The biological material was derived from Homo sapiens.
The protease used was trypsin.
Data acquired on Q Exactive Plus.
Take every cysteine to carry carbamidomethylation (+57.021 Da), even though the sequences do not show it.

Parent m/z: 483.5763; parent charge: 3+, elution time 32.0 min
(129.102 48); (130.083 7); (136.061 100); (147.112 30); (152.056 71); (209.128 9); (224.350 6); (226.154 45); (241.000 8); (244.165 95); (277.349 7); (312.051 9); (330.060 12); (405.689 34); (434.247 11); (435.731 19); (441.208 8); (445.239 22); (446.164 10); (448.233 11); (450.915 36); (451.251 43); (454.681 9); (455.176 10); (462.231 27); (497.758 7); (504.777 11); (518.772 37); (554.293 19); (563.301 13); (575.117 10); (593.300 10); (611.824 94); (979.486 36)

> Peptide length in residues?
The peptide has 12 residues.

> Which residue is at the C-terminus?
It is lysine (K).

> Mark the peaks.
129.102  y1-18
147.112  y1
209.128  b2-17
226.154  b2
244.165  y2
405.689  b7-98^2+
446.164  b7-17^2+
450.915  precursor-98^3+
451.251  precursor-98^3+ 13C
454.681  b7^2+
462.231  b8-98^2+
518.772  b9-98^2+
554.293  b10-98^2+
563.301  y10-98^2+
611.824  y11-98^2+

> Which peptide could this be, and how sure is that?
KPS[Phospho]REDDLLAPK
Assignment confidence: confident, 99%